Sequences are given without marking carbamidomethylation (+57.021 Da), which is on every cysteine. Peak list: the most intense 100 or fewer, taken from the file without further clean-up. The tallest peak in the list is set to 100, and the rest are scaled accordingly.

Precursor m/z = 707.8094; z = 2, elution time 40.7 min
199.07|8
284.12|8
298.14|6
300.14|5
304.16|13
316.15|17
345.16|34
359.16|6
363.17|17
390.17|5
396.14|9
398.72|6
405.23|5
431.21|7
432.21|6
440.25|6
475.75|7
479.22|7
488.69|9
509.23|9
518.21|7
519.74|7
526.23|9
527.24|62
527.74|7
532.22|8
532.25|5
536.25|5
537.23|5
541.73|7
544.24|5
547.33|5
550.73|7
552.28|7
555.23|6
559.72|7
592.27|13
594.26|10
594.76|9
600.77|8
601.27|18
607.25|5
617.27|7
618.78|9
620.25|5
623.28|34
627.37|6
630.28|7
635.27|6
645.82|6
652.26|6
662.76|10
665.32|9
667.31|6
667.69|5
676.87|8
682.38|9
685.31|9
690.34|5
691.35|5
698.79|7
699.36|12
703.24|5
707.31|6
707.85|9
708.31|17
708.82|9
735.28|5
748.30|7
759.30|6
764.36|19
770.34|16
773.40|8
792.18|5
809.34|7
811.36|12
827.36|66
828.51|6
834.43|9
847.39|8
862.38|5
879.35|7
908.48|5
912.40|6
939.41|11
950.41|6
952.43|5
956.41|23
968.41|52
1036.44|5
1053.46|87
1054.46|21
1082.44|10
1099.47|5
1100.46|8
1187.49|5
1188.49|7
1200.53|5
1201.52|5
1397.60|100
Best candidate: N[Deamidated]LSMGM[Oxidation]N[Deamidated]LGNMSK
P(correct): 0.60
Not ruled out: none found
Observed mass: 1413.604 Da
Ion assignments:
y5+	536.25
y7+	764.36
y9+	968.41
y10+	1099.47
b3+	316.15
b8+	879.35
y8-CH4SO+	847.39
y9-H2O+	950.41
y10-NH3+	1082.44
y10-NH3++	541.73
b3-H2O+	298.14
precursor-H2O++	698.79

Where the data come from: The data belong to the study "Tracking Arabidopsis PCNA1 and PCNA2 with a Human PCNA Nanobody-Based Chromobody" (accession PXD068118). Sample organism: Arabidopsis thaliana. Sample conditions: material: flower buds; genotype: pPCNA1-PCNA1-TagRFP expressing; treatment: pull-down with RFP-Trap; extract: formaldehyde cross-linked RFP-Trap immunoprecipitate. The protease used was trypsin. MS/MS acquired on timsTOF Pro 2.